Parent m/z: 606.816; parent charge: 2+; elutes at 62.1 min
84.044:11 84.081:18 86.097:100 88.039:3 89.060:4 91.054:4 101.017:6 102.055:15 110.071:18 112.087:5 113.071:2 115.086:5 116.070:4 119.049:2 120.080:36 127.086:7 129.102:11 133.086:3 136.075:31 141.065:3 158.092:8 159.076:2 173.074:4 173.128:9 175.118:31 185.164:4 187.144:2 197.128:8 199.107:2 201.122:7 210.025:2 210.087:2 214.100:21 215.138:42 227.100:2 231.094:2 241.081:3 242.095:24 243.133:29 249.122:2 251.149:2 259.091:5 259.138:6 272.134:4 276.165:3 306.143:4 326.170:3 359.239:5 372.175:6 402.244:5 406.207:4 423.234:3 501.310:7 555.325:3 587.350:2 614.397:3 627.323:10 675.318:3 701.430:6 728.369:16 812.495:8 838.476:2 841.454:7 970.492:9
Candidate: LEEITGFFTR
Confidence: very high
Runners-up: none
Modified residues: none
Monoisotopic mass: 1211.6186 Da
Explained intensity: 58%
Backbone bonds with an ion: 7 of 9
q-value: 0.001
Source protein: Sulfhydryl oxidase (QSOX1, A0A6J0ATI7)
Position in protein: 172-181
Residues the ladder does not order: L1-E2, G6-F7
Fragment ions: 84.044 Imm-E-H2O; 86.097 Imm-L/I; 102.055 Imm-E; 112.087 Imm-R-NH3; 120.080 Imm-F; 141.065 int(TG-H2O); 158.092 y1-NH3; 159.076 int(TG); 175.118 y1; 215.138 a2; 231.094 int(EE-CO); 241.081 int(EE-H2O); 243.133 b2; 249.122 int(FT); 259.091 int(EE); 259.138 y2-NH3; 276.165 y2; 306.143 int(TGF); 372.175 b3; 406.207 y3-NH3; 423.234 y3; 627.323 y5; 728.369 y6; 841.454 y7; 970.492 y8

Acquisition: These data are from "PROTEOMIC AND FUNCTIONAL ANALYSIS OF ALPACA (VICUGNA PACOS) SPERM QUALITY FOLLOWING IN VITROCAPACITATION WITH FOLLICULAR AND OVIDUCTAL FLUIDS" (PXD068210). Sample species: Vicugna pacos. The study asks how follicular fluid and oviductal fluid from the peri-ovulatory female tract shape alpaca sperm capacitation. Pooled sperm were incubated in Fert-TALP alone or with 20% follicular or oviductal fluid, and sperm function and proteomes were compared. The fluids themselves were also profiled. The runs here are duplicate injections of pooled follicular fluid. The proteins had been digested by trypsin. Fragmentation: HCD; instrument: Q Exactive.